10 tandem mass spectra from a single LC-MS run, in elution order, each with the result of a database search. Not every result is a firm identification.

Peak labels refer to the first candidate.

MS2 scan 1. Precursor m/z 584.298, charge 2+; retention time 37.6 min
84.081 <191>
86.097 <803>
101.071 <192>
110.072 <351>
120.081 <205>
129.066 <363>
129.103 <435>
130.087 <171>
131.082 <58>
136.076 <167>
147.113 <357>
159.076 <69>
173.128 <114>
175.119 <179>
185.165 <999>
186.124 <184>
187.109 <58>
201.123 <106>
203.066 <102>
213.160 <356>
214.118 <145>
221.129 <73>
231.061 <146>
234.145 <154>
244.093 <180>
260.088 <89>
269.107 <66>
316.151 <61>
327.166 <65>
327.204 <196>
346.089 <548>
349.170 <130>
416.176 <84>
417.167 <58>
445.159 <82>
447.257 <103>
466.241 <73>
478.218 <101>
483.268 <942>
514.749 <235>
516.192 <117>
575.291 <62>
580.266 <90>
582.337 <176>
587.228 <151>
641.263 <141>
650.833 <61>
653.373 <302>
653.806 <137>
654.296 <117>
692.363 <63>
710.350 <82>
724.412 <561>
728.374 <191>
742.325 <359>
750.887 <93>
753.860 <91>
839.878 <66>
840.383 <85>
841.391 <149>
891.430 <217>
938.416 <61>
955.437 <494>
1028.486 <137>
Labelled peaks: 147.113 (y1 +K), 234.145 (y2 +S), 349.170 (y3 +D), 742.325 (y6 +SYE[Methyl]), 841.391 (y7 +V), 955.437 (y8 +N), 478.218 (y8 2+), 213.160 (b2 +LV), 327.204 (b3 +N), 129.103 (y1-H2O), 130.087 (y1-NH3), 938.416 (y8-NH3), 185.165 (a2), 575.291 (p-H2O 2+), 84.081 (Imm-K-NH3), 86.097 (Imm-L/I), 136.076 (Imm-Y)
Best hit: LVNVSYE[Methyl]DSK (75%)

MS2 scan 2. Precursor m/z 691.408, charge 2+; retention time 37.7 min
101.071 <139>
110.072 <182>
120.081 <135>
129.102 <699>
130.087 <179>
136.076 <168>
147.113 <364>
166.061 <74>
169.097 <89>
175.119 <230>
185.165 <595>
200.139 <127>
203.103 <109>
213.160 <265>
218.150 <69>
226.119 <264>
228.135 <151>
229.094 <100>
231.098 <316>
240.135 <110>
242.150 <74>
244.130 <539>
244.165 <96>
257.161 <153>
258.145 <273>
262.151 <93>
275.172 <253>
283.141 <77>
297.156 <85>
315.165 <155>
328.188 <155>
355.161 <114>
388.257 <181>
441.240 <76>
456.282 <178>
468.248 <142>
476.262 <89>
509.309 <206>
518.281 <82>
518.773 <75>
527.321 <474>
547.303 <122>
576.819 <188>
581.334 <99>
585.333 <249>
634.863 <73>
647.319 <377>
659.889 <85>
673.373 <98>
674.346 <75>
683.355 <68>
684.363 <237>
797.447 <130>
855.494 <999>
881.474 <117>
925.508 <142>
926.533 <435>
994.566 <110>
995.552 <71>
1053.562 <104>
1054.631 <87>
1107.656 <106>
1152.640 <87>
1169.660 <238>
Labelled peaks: nothing assigned
Best hit: no confident match

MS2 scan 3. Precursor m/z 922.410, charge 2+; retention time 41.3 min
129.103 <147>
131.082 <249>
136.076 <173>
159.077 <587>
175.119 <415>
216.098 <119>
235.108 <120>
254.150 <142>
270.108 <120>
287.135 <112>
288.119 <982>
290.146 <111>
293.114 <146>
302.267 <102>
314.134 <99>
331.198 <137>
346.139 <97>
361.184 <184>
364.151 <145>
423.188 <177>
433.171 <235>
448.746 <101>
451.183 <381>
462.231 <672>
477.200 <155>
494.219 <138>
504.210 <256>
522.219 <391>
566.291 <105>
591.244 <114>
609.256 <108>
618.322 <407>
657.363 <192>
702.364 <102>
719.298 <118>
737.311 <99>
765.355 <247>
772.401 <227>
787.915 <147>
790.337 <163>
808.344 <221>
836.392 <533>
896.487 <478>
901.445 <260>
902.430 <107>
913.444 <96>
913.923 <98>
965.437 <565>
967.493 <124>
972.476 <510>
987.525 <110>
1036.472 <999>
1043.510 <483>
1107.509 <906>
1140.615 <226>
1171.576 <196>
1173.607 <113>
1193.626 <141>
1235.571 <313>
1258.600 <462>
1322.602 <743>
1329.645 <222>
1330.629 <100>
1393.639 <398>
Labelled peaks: 175.119 (y1 +R), 290.146 (y2 +D), 361.184 (y3 +A), 462.231 (y4 +T), 618.322 (y6 +GV), 1322.602 (y13), 1393.639 (y14 +A), 159.077 (b2 +SA), 288.119 (b3 +E), 451.183 (b4 +Y), 522.219 (b5 +A), 270.108 (b3-H2O), 433.171 (b4-H2O), 504.210 (b5-H2O), 131.082 (a2), 423.188 (a4), 346.139 (int(AEY-H2O)), 364.151 (int(AEY)), 136.076 (Imm-Y)
Best hit: SAEYAAQAAEAM[Dioxidation]GVTADR (85%)
Intensity explained: 39%; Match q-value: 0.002; Residues whose order the peaks leave open: S1-A2, A6-M12, G13-V14

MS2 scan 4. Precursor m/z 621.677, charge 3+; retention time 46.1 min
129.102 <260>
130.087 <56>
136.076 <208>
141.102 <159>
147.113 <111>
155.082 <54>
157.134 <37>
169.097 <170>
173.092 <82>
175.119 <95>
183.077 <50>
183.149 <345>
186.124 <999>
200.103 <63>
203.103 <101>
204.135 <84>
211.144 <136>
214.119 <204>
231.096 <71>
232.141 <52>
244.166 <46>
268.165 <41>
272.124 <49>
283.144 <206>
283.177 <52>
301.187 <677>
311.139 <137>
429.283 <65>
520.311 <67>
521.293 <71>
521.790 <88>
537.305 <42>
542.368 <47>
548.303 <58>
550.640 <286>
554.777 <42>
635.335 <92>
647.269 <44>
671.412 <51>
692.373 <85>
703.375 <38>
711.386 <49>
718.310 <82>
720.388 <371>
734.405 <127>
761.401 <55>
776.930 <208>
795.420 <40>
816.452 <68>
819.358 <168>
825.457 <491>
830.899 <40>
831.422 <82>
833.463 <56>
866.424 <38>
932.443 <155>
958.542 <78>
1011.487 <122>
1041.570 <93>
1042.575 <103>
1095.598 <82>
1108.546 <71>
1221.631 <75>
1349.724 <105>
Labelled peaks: 147.113 (y1 +K), 204.135 (y2 +G), 301.187 (y3 +P), 429.283 (y4 +K), 542.368 (y5 +L), 671.412 (y6 +E), 958.542 (y8 +C[Propionamide]I), 1095.598 (y9 +H), 548.303 (y9 2+), 720.388 (y13 2+), 129.102 (y1-H2O), 130.087 (y1-NH3), 186.124 (y2-H2O), 283.177 (y3-H2O), 711.386 (y13-H2O 2+), 761.401 (y14-NH3 2+)
Best hit: NIPVGSTVHC[Propionamide]IELKPGK (75%)

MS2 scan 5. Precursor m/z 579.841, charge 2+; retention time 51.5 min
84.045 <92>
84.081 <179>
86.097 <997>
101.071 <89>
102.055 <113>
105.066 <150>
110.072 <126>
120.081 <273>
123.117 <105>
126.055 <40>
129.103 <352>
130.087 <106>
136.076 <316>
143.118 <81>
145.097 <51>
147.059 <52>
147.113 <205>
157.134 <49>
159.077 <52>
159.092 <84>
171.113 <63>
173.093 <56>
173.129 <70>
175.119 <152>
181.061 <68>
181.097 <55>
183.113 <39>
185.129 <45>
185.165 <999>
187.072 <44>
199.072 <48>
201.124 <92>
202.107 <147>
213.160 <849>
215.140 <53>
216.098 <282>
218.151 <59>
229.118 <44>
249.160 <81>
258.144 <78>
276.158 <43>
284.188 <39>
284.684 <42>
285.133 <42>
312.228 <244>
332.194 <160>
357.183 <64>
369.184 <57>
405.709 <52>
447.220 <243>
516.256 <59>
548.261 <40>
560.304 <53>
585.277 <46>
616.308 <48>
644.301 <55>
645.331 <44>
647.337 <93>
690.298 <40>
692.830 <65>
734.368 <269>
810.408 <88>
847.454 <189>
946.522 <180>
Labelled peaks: 147.113 (y1 +K), 332.194 (y3 +GQ), 447.220 (y4 +N[Deamidated]), 560.304 (y5 +I), 647.337 (y6 +S), 734.368 (y7 +S), 847.454 (y8 +I), 946.522 (y9 +V), 213.160 (b2 +VI), 312.228 (b3 +V), 129.103 (y1-H2O), 130.087 (y1-NH3), 258.144 (y2-NH3), 185.165 (a2), 173.129 (int(IS-CO)), 183.113 (int(IS-H2O)), 201.124 (int(IS)), 229.118 (int(IN[Deamidated])), 84.045 (Imm-Q-NH3), 84.081 (Imm-K-NH3), 86.097 (Imm-L/I), 101.071 (Imm-Q)
Best hit: VIVISSIN[Deamidated]GQK (98%)
Intensity explained: 62%; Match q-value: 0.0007; Residues whose order the peaks leave open: V1-I2, G9-Q10

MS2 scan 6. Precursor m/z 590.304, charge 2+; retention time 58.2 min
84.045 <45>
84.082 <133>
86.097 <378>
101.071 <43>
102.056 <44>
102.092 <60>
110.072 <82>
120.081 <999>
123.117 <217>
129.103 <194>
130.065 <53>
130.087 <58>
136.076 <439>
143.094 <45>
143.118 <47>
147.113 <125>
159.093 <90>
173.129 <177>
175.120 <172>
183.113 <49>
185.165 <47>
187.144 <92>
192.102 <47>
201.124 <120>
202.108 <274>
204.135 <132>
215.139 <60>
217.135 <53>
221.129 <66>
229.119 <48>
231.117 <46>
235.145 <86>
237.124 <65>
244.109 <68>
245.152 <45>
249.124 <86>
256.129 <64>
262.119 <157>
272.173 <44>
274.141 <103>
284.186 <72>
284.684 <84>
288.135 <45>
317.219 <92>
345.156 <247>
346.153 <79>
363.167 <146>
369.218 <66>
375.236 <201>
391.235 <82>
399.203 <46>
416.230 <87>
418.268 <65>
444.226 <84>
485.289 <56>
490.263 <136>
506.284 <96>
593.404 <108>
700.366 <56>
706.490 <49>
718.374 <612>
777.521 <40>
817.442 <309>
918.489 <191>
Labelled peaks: nothing assigned
Best hit: no reliable match

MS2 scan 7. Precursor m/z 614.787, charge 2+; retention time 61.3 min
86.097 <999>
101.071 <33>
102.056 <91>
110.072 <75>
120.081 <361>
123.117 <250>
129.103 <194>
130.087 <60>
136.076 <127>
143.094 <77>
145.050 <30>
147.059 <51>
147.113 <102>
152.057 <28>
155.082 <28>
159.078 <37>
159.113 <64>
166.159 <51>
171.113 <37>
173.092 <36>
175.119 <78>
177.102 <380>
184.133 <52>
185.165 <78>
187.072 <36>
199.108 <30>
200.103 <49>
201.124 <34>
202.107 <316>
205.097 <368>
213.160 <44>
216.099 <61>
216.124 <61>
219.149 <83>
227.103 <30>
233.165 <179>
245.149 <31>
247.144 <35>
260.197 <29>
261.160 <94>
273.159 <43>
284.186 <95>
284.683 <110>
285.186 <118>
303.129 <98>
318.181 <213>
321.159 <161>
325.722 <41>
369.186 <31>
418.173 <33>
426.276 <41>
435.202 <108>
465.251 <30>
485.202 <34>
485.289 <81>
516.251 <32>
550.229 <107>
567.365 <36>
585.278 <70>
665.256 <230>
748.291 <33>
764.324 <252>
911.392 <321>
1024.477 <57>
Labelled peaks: 147.113 (y1 +K), 321.159 (y2 +C[Propionamide]), 435.202 (y3 +N), 550.229 (y4 +D), 665.256 (y5 +D), 764.324 (y6 +V), 911.392 (y7 +F), 1024.477 (y8 +I), 205.097 (b2 +GF), 318.181 (b3 +I), 465.251 (b4 +F), 129.103 (y1-H2O), 130.087 (y1-NH3), 418.173 (y3-NH3), 177.102 (a2), 219.149 (int(FV-CO)), 233.165 (int(FI-CO)), 247.144 (int(FV)), 261.160 (int(FI)), 86.097 (Imm-L/I), 120.081 (Imm-F)
Best hit: GFIFVDDNC[Propionamide]K (90%)
Intensity explained: 61%; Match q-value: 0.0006; Residues whose order the peaks leave open: G1-F2

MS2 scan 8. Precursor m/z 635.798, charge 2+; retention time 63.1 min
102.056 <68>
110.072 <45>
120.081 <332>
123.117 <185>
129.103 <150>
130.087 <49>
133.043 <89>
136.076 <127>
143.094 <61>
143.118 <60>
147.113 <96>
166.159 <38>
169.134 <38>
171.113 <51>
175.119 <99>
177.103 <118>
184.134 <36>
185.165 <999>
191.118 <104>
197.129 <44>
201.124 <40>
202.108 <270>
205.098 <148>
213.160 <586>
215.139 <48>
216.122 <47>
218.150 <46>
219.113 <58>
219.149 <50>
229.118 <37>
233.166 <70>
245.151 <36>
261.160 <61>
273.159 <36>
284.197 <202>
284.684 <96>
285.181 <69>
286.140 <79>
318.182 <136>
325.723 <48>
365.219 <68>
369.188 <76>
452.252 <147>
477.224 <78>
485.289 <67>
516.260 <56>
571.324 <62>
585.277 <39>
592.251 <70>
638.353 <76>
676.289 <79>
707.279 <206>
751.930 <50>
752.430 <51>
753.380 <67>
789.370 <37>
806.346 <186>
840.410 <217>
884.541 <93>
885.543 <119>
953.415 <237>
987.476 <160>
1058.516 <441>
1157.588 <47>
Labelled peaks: 175.119 (y1 +R), 477.224 (y3 +QC[Propionamide]), 592.251 (y4 +D), 707.279 (y5 +D), 806.346 (y6 +V), 953.415 (y7 +F), 205.098 (b2 +GF), 318.182 (b3 +I), 177.103 (a2), 120.081 (Imm-F)
Best hit: GFIFVDDQC[Propionamide]R (75%)

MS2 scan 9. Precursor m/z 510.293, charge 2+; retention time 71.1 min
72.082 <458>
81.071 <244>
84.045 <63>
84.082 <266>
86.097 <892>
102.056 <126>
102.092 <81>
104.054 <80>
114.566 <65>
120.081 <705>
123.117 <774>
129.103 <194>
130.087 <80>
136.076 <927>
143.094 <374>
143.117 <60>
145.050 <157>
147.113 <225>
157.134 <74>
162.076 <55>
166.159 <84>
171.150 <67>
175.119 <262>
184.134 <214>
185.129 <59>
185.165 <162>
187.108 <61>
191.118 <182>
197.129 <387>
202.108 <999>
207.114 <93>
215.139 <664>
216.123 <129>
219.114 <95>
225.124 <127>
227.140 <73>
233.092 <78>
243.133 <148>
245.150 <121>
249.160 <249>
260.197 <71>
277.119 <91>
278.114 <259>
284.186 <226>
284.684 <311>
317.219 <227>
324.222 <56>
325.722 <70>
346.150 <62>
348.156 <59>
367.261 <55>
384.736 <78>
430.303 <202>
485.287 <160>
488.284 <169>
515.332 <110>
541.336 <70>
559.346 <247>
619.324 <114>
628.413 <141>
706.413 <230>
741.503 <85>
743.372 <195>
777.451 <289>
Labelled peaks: 147.113 (y1 +K), 260.197 (y2 +L), 317.219 (y3 +G), 430.303 (y4 +L), 559.346 (y5 +Q[Deamidated]), 706.413 (y6 +F), 777.451 (y7 +A), 243.133 (b2 +EL), 129.103 (y1-H2O), 130.087 (y1-NH3), 225.124 (b2-H2O), 102.056 (a1), 215.139 (a2), 348.156 (int(AFQ[Deamidated])), 84.045 (Imm-E-H2O), 84.082 (Imm-K-NH3), 86.097 (Imm-L/I), 120.081 (Imm-F)
Best hit: ELAFQ[Deamidated]LGLK (99%)
Intensity explained: 35%; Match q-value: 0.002; Residues whose order the peaks leave open: E1-L2

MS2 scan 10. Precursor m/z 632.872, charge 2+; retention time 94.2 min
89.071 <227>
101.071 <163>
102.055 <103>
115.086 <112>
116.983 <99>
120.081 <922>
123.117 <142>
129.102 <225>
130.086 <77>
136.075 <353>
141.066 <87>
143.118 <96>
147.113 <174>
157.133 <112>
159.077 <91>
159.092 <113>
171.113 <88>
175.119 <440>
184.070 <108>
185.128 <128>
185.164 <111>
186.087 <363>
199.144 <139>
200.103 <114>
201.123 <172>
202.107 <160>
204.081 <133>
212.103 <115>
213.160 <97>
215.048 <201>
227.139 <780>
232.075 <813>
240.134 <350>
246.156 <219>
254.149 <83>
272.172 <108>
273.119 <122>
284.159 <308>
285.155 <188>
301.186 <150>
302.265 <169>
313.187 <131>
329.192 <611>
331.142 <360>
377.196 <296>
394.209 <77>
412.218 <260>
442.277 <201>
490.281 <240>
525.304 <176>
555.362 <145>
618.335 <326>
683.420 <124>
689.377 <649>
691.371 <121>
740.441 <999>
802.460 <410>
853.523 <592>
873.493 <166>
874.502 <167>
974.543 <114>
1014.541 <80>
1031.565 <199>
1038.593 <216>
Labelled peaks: 175.119 (y1 +R), 272.172 (y2 +P), 329.192 (y3 +G), 442.277 (y4 +L), 555.362 (y5 +I), 683.420 (y6 +Q), 740.441 (y7 +G), 853.523 (y8 +L), 227.139 (b2 +[Formyl]-VV), 284.159 (b3 +G), 412.218 (b4 +Q), 525.304 (b5 +L), 394.209 (b4-H2O), 199.144 (a2), 285.155 (int(VGQ)), 101.071 (Imm-Q)
Best hit: [Formyl]-VVGQLGQILGPR (75%)

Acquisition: enzyme=trypsin. Which instrument and fragmentation? Q Exactive HF-X and HCD.